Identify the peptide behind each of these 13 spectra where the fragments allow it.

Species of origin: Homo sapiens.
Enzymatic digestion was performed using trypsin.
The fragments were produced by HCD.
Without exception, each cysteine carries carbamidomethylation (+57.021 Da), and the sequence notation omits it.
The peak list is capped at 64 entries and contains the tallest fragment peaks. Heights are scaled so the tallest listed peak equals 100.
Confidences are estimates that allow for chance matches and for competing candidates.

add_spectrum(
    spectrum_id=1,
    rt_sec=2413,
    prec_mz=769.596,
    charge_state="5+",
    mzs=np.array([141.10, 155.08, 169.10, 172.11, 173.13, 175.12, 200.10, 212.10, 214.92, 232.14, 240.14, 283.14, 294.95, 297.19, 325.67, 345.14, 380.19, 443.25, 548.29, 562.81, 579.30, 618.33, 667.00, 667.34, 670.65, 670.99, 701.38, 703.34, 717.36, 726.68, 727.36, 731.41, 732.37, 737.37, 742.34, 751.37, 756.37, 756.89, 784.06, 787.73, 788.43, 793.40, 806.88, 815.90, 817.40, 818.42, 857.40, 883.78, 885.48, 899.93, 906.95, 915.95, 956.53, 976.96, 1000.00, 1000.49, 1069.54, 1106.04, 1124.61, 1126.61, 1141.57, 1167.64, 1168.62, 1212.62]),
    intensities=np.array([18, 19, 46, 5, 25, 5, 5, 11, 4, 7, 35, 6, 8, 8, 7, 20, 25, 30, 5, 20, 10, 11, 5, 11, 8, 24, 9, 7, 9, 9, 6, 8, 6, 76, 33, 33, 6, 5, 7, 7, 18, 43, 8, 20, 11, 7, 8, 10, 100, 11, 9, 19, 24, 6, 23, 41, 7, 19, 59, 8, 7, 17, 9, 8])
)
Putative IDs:
  SLPQGHFQERPETHSVPAPGGPAAQAAPAAPGLSLGEGR selected as M+1 | 90%
Assignments: 141.10 int PA-28, 155.08 int PG, 169.10 int PA, 172.11 int AQ-28, 173.13 a2, 175.12 y1, 200.10 int AQ, 212.10 int PGG, 232.14 y2, 240.14 int PAA, 283.14 int PQG, 380.19 int PAPGG, 443.25 y9^2, 562.81 y12^2, 618.33 y6, 667.00 b18^3, 667.34 b18^3 M+1, 731.41 y7, 737.37 b21^3, 788.43 y8, 793.40 b23^3, 885.48 y9, 906.95 b16-18^2, 915.95 b16^2, 956.53 y10, 1000.00 b18^2, 1124.61 y12, 1168.62 y26^2

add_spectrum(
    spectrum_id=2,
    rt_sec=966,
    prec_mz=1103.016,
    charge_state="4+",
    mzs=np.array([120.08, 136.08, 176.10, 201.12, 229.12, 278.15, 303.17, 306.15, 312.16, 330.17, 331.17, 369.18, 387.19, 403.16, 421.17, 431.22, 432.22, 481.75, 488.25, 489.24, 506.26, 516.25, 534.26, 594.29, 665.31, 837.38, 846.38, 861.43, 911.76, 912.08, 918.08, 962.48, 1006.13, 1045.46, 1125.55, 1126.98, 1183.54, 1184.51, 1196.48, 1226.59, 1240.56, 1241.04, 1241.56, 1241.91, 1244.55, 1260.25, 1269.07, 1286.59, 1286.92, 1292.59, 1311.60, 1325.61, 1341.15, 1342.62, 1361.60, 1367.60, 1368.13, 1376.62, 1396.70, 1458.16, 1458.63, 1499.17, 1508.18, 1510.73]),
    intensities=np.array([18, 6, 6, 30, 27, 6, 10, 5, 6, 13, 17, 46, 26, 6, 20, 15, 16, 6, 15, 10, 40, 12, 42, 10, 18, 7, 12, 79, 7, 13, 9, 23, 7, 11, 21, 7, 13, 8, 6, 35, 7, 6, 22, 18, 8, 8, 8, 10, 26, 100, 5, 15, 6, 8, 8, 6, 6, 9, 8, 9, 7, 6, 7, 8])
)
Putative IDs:
  DLTGFPGPLNDQDNEDCINRHNVYIN(+0.98)GITYTPVSSTNEK | 35%
  DLTGFPGPLNDQDNEDCINRHNVYINGITYTPVSSTNEK selected as M+1 | 35%
  DLTGFPGPLNDQDNEDCINRHN(+0.98)VYINGITYTPVSSTNEK | 10%
  DLTGFPGPLNDQDNEDCIN(+0.98)RHNVYINGITYTPVSSTNEK | 10%
Assignments for the first candidate: 120.08 imm(F), 136.08 imm(Y), 201.12 a2, 229.12 b2, 306.15 int TGF, 312.16 b3-18, 330.17 b3, 369.18 b4-18, 387.19 b4, 431.22 y8^2, 481.75 y9^2, 506.26 a5, 516.25 b5-18, 534.26 b5, 594.29 int PGPLND, 665.31 y6, 861.43 y8, 962.48 y9, 1125.55 y10, 1183.54 b31^3, 1226.59 y11, 1260.25 y33^3, 1292.59 y34^3, 1311.60 b23^2, 1341.15 y23^2, 1396.70 y13

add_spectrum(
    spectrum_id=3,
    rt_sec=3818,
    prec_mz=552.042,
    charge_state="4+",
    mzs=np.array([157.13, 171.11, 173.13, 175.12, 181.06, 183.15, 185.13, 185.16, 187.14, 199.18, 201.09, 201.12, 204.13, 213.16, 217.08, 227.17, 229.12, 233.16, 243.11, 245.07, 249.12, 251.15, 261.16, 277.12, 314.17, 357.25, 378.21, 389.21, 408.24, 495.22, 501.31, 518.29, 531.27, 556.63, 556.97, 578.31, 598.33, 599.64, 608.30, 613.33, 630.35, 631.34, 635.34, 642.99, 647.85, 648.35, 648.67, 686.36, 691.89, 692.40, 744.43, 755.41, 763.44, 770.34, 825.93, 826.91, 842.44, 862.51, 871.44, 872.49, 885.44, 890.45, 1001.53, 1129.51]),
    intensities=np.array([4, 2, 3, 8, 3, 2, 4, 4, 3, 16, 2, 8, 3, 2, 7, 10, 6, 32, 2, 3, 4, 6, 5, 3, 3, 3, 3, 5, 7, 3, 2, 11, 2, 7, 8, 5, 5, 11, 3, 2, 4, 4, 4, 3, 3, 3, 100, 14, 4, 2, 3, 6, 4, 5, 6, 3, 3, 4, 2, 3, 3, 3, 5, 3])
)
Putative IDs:
  FIFEDQIRPQDREELLR selected as M+1 | 90%
Assignments: 175.12 y1, 199.18 int LL-28, 217.08 int ED-28, 227.17 int LL, 233.16 a2, 245.07 int ED, 249.12 int FE-28, 261.16 b2, 277.12 int FE, 408.24 y6^2, 518.29 y12^3, 556.63 y13^3, 556.97 y13^3 M+1, 578.31 y9^2, 599.64 y14^3, 647.85 y10-17^2, 648.35 y10-17^2 M+1, 648.67 y15^3, 686.36 y16^3, 825.93 y13-17^2, 890.45 y14-17^2

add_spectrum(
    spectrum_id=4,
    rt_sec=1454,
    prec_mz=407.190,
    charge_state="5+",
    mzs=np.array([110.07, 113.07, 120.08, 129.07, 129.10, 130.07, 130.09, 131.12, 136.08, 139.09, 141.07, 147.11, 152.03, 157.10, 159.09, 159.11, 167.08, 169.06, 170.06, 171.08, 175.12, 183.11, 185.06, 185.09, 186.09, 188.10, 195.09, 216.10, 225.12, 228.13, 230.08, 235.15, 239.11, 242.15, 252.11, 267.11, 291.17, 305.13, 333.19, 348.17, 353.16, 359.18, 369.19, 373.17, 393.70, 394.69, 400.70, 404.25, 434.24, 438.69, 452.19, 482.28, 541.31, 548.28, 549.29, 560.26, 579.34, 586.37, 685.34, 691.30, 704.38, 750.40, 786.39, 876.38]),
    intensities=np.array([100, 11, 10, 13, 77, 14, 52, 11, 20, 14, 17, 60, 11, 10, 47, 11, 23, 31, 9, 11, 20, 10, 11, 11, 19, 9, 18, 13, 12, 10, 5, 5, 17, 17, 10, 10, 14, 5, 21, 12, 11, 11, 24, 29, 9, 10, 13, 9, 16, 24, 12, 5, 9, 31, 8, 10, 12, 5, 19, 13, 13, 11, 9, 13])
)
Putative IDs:
  GQHEVHGMPSANTHNTWK selected as M+1 | 75%
  GQHEVHGMPSAN(+0.98)THNTWK | 15%
Assignments for the first candidate: 110.07 imm(H), 129.10 y1-18, 130.09 y1-17, 147.11 y1, 157.10 int PS-28, 159.09 imm(W), 167.08 int PS-18, 169.06 b2-17, 185.09 int PS, 186.09 b2, 188.10 int NT-28, 195.09 int HG, 216.10 int NT, 239.11 int TH, 252.11 int HN, 267.11 int HE, 305.13 b3-18, 333.19 y2, 353.16 int NTH, 373.17 b7^2, 393.70 y6^2, 434.24 y3, 438.69 b8^2, 452.19 b4, 548.28 y4, 685.34 y5, 786.39 y6, 876.38 b8

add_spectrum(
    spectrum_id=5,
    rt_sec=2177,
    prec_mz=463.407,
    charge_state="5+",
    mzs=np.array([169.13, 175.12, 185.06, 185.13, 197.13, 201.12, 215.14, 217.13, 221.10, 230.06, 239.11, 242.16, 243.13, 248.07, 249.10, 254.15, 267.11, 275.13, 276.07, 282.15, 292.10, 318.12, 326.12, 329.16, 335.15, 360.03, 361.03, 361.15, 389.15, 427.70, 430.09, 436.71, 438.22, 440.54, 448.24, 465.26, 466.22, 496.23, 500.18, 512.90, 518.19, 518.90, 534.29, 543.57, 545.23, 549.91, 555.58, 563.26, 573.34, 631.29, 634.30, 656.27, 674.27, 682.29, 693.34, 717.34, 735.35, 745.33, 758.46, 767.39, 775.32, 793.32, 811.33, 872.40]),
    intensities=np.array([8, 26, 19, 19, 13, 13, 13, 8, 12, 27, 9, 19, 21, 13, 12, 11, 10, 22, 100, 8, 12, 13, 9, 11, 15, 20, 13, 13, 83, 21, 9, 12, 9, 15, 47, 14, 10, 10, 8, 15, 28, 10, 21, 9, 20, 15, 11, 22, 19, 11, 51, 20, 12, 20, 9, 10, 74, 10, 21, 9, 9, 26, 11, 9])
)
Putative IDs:
  CDLELETN(+0.98)GRDHHTADLCR | 99%
Assignments: 175.12 y1, 215.14 int LE-28, 221.10 int HT-18, 239.11 int HT, 243.13 int LE, 248.07 a2, 275.13 int HH, 276.07 b2, 318.12 y2-17, 329.16 int N(+0.98)GR, 335.15 y2, 361.15 a3, 389.15 b3, 427.70 y7-18^2, 436.71 y7^2, 448.24 y3, 466.22 int GRDH, 496.23 y8-18^2, 500.18 b4-18, 518.19 b4, 563.26 y4, 634.30 y5, 717.34 y6-18, 735.35 y6, 872.40 y7

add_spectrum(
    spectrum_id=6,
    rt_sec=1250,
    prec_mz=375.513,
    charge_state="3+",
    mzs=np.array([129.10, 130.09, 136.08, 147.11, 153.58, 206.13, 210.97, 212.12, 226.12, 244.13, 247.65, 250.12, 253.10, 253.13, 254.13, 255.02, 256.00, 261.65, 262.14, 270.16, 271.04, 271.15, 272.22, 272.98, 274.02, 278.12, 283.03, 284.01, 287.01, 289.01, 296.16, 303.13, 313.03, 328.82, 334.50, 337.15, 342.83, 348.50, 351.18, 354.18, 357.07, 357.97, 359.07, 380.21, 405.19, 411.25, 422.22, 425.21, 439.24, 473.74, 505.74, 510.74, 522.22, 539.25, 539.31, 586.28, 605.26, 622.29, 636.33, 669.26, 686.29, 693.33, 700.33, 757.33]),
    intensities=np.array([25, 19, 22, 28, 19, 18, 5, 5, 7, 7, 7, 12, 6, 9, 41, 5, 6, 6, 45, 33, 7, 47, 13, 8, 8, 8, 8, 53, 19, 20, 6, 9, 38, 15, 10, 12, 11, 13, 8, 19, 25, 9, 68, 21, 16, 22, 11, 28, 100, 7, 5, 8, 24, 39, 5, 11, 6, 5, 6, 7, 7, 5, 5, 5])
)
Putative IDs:
  NRPAM(+15.99)NYDK | 99%
Assignments: 129.10 y1-18, 130.09 y1-17, 136.08 imm(Y), 147.11 y1, 244.13 y2-18, 250.12 int NY-28, 254.13 b2-17, 262.14 y2, 271.15 b2, 278.12 int NY, 351.18 b3-17, 354.18 parent-64^3, 411.25 a4, 422.22 b4-17, 425.21 y3, 439.24 b4, 473.74 y8-64^2, 505.74 y8^2, 522.22 y4-17, 539.25 y4, 586.28 b5, 622.29 y5-64, 636.33 b6-64, 669.26 y5-17, 686.29 y5, 693.33 y6-64, 700.33 b6, 757.33 y6

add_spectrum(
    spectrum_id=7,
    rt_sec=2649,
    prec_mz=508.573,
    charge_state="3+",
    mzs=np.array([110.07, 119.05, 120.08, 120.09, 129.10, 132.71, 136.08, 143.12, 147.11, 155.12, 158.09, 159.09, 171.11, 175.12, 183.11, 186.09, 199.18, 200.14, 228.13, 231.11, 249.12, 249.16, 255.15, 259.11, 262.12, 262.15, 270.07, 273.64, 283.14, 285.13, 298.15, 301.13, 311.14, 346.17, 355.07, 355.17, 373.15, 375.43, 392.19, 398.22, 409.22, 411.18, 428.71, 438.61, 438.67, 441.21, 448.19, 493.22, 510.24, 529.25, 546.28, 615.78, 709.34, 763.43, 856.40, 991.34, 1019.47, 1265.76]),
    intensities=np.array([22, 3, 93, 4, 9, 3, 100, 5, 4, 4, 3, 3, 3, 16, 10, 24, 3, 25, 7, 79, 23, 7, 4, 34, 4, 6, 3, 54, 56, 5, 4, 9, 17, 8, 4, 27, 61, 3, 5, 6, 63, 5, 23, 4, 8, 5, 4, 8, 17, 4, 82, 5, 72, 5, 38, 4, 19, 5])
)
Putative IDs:
  EFNLYFYHFSR selected as M+1 | 90%
Assignments: 110.07 imm(H), 120.08 imm(F), 136.08 imm(Y), 158.09 y1-17, 175.12 y1, 200.14 int NL-28, 228.13 int NL, 249.12 a2, 259.11 b2-18, 262.12 int FN, 262.15 y2, 273.64 y4^2, 283.14 int YF-28, 285.13 int HF, 301.13 int YH, 311.14 int YF, 355.17 y5^2, 373.15 b3-18, 392.19 y3-17, 409.22 y3, 428.71 y6^2, 448.19 int FYH, 510.24 y7^2, 546.28 y4, 709.34 y5, 856.40 y6, 1019.47 y7

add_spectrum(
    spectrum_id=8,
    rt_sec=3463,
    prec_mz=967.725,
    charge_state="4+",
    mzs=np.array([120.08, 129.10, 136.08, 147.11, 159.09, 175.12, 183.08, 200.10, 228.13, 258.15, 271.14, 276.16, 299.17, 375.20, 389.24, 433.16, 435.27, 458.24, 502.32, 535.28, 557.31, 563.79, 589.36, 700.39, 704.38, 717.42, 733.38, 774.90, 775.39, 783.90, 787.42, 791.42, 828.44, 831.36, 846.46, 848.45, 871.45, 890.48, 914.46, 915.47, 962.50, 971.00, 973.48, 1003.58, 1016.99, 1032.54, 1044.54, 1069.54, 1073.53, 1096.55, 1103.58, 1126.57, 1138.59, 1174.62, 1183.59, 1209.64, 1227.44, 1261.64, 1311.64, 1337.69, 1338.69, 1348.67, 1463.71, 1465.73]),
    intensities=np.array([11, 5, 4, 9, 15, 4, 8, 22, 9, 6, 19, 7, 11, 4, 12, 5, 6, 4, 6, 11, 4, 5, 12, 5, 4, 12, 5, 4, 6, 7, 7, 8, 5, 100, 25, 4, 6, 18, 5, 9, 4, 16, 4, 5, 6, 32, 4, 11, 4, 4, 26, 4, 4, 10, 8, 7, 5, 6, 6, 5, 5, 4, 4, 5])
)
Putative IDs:
  AQAISVLHEM(+15.99)IQQTFNLFSTEDSSAAWEQSLLEK | 99%
Assignments: 120.08 imm(F), 129.10 y1-18, 147.11 y1, 159.09 imm(W), 183.08 b2-17, 200.10 b2, 228.13 int NL, 258.15 y2-18, 271.14 b3, 276.16 y2, 375.20 int FNL, 389.24 y3, 433.16 int STED, 502.32 y4, 589.36 y5, 700.39 y6-17, 717.42 y6, 733.38 b13^2, 774.90 b14-18^2, 775.39 b14-17^2, 783.90 b14^2, 828.44 y7-18, 846.46 y7, 914.46 b16^2, 971.00 b17^2, 1032.54 y8, 1044.54 b18^2, 1096.55 b10, 1103.58 y9, 1174.62 y10, 1209.64 b11, 1261.64 y11, 1337.69 b12, 1338.69 b12 M+1, 1348.67 y12, 1463.71 y13

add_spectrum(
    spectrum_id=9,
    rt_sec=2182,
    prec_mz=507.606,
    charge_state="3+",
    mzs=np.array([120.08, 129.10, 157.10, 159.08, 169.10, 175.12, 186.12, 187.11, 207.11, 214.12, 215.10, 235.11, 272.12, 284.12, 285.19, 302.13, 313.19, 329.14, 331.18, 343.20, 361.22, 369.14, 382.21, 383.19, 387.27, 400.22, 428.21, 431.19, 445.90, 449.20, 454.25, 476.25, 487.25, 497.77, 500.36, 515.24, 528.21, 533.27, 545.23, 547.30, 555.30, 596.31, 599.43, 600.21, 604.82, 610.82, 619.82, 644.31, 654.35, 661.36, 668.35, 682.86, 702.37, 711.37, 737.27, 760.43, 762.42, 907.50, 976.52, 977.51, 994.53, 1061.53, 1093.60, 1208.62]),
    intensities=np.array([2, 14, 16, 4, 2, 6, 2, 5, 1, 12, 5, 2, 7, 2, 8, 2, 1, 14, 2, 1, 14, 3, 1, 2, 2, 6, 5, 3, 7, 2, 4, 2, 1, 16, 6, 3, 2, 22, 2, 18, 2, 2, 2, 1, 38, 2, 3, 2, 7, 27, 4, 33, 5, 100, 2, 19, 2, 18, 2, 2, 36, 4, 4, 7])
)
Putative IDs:
  VGGVDVSFVKGDSVR | 99%
Assignments: 120.08 imm(F), 129.10 a2, 157.10 b2, 169.10 int VS-18, 175.12 y1, 186.12 a3, 187.11 int VS, 207.11 int SF-28, 214.12 b3, 215.10 int VD, 235.11 int SF, 272.12 int GVD, 284.12 int DVS-18, 285.19 a4, 302.13 int DVS, 313.19 b4, 329.14 int GGVD, 331.18 y6^2, 361.22 y3, 400.22 a5, 428.21 b5, 449.20 int DVSF, 454.25 y8^2, 497.77 y9^2, 533.27 y5, 547.30 y10^2, 596.31 b7-18, 604.82 y11^2, 654.35 y12^2, 661.36 y6, 682.86 y13^2, 702.37 y14-18^2, 711.37 y14^2, 760.43 y7, 907.50 y8, 976.52 y9-18, 977.51 y9-17, 994.53 y9, 1093.60 y10, 1208.62 y11

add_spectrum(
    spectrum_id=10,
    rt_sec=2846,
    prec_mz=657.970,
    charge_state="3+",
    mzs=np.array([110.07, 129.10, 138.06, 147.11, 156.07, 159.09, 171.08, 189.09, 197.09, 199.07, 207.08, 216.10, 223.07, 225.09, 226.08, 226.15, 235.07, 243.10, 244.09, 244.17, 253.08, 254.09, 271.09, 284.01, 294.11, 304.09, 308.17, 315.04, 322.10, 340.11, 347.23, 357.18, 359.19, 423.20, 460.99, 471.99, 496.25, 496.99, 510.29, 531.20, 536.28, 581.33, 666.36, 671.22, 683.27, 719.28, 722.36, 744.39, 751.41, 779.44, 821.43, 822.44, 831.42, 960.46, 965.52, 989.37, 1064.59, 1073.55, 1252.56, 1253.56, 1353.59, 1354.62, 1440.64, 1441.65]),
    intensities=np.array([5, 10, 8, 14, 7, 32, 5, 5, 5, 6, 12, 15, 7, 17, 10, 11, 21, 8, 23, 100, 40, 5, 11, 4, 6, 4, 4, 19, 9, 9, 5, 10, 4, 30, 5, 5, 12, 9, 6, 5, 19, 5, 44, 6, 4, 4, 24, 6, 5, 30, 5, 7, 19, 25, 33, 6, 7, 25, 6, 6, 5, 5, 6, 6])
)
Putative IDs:
  (+42.01)-ESGTDDFNVWIGLHDPK | 90%
Assignments: 110.07 imm(H), 129.10 y1-18, 147.11 y1, 159.09 imm(W), 226.15 y2-18, 244.17 y2, 308.17 int GLH, 359.19 y3, 423.20 int GLHD, 496.25 y4, 666.36 y6, 779.44 y7, 965.52 y8, 1064.59 y9

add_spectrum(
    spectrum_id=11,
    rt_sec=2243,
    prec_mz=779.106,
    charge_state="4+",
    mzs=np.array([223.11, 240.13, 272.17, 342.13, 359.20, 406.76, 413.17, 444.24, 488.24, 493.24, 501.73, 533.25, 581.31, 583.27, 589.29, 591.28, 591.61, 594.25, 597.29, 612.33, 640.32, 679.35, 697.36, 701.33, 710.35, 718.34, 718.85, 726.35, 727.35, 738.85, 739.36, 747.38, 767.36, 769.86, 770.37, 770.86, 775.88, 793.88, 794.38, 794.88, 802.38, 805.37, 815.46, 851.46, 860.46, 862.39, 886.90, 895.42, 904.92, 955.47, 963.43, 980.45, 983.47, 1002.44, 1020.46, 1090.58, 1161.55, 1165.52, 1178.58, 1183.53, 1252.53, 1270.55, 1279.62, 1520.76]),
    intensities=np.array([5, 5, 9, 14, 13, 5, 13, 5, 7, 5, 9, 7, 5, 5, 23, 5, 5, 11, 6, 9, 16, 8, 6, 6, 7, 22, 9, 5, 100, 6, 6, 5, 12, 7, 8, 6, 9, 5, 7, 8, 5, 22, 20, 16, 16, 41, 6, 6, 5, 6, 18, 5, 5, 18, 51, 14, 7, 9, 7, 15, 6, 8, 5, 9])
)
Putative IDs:
  (+42.01)-M(+15.99)ELERPGGNEITRGGSTSYGTGSETESPR | 90%
Assignments: 272.17 y2, 359.20 y3, 488.24 y4, 501.73 y10-18^2, 589.29 y5, 718.34 y6, 805.37 y7, 862.39 y8, 963.43 y9, 1002.44 y10-18, 1020.46 y10, 1165.52 y11-18, 1183.53 y11, 1252.53 y12-18, 1270.55 y12

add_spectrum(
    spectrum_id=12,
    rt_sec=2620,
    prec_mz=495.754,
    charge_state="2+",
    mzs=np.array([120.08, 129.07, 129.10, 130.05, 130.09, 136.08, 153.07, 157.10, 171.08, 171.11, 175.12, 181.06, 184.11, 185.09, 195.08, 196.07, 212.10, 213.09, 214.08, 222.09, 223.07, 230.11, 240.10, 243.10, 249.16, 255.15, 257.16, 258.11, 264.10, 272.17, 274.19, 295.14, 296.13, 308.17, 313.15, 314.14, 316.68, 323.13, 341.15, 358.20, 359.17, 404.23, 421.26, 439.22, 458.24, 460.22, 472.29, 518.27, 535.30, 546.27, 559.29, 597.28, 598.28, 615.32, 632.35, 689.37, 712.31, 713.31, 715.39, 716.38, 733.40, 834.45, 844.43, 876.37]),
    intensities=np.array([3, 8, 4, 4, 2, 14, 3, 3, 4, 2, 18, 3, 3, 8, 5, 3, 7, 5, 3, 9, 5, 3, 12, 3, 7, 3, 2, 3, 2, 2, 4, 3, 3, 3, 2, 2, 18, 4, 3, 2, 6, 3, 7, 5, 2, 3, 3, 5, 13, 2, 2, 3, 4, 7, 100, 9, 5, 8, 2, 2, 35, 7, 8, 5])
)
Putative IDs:
  (+42.01)-NTTPNFVR | 99%
Assignments: 120.08 imm(F), 129.07 a1, 175.12 y1, 184.11 int PN-28, 212.10 int PN, 230.11 a2, 240.10 b2-18, 257.16 y2-17, 258.11 b2, 274.19 y2, 295.14 int TPN-18, 308.17 y5-17^2, 313.15 int TPN, 316.68 y5^2, 341.15 b3-18, 358.20 y6-18^2, 359.17 int PNF, 404.23 y3-17, 421.26 y3, 458.24 int PNFV, 518.27 y4-17, 535.30 y4, 615.32 y5-17, 632.35 y5, 715.39 y6-18, 716.38 y6-17, 733.40 y6, 834.45 y7

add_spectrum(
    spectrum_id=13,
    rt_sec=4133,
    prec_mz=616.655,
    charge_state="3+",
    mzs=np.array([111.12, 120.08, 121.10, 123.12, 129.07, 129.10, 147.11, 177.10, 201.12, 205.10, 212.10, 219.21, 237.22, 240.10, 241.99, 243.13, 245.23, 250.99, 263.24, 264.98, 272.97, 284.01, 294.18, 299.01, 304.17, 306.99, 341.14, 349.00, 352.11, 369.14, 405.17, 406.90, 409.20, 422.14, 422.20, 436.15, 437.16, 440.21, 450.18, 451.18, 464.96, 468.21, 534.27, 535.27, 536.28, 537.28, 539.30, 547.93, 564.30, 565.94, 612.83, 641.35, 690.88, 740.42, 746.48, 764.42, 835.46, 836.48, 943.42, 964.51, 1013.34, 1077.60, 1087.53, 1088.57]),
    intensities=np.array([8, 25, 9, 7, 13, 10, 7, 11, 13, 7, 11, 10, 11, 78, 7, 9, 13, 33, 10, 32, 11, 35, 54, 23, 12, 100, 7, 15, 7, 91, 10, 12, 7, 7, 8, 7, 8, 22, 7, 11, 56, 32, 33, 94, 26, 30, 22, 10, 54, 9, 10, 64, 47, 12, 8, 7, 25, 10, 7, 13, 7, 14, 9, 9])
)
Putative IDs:
  (-17.03)-QQEVVGFLEANKIDFK | 99%
Assignments: 120.08 imm(F), 129.10 y1-18, 147.11 y1, 212.10 a2, 240.10 b2, 294.18 y2, 304.17 int VGF, 341.14 a3, 352.11 b3-17, 369.14 b3, 409.20 y3, 440.21 a4, 451.18 b4-17, 468.21 b4, 539.30 y9^2, 612.83 y10^2, 641.35 y11^2, 690.88 y12^2, 740.42 y13^2, 764.42 y6, 835.46 y7, 964.51 y8, 1077.60 y9